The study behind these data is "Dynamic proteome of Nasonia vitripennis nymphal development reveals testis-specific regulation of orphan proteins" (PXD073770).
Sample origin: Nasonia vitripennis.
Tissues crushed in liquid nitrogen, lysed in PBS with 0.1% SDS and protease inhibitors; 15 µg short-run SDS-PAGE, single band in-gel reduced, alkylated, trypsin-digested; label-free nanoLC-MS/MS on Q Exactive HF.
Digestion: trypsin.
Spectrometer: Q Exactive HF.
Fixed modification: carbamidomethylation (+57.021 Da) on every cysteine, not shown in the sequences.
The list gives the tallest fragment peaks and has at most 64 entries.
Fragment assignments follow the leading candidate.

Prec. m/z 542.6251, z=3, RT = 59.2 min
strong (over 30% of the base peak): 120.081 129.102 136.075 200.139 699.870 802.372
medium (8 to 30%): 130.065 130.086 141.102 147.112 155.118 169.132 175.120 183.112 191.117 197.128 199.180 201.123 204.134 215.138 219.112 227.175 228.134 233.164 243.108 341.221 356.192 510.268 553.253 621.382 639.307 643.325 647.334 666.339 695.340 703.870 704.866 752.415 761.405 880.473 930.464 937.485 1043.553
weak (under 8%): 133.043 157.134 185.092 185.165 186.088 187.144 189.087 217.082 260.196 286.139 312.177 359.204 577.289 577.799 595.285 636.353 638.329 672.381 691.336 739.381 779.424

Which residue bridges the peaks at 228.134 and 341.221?
Peak-to-peak difference 113.087; matches leucine or isoleucine (L/I), residue mass 113.084.

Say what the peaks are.
175.120 y1 | 510.268 y4 | 639.307 y5 | 802.372 y6 | 930.464 y7 | 1043.553 y8 | 643.325 y10++ | 699.870 y11++ | 228.134 b2 | 341.221 b3 | 577.799 y9-NH3++ | 200.139 a2 | 356.192 LNQ internal | 136.075 Y immonium

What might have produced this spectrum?
#1 NLLNQLKYETAYR (0.99)

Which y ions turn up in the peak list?
y1, y4, y5, y6, y7, y8, y10 and y11.

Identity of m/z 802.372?
Peak m/z 802.372 -> y6: the last 6 residues (YETAYR), charge 1+.